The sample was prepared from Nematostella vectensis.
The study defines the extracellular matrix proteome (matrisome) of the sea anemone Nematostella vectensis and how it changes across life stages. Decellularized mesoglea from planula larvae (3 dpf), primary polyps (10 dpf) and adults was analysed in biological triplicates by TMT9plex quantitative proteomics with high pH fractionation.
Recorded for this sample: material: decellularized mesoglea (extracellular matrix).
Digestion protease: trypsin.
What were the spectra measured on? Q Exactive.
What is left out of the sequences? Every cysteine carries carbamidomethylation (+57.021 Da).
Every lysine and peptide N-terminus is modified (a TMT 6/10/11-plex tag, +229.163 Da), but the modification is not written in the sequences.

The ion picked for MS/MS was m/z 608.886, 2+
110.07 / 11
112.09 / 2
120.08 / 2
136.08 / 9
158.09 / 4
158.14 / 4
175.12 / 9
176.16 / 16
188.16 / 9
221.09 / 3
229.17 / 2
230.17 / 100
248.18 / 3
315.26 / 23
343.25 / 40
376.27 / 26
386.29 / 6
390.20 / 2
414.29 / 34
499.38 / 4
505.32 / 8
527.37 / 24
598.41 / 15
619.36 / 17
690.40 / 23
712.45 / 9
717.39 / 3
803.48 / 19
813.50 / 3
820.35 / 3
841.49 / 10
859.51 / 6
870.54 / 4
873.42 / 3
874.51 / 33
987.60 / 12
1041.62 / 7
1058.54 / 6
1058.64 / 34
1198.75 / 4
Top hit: LALANEK - high
Chemical formula: C49[13C]8H99N11[15N]2O15
Calculated mass: 1215.7593 Da
Share of listed intensity explained: 71%
Bonds covered: 6 of 6
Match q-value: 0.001
Source protein: Armadillo repeat-containing protein 4 (NEMVEDRAFT_v1g96973, A7RXR2)
Measured neutral mass: 1215.757 Da
Order not fixed by the main ion series: none
Marked peaks:
- tag ion, 230.17
- a1+, 315.26
- b1+, 343.25
- y1+, 376.27
- a2+, 386.29
- b2+, 414.29
- a3+, 499.38
- y2+, 505.32
- b3+, 527.37
- b4+, 598.41
- y3+, 619.36
- y4+, 690.40
- b5+, 712.45
- y5+, 803.48
- a6+, 813.50
- b6+, 841.49
- y6+, 874.51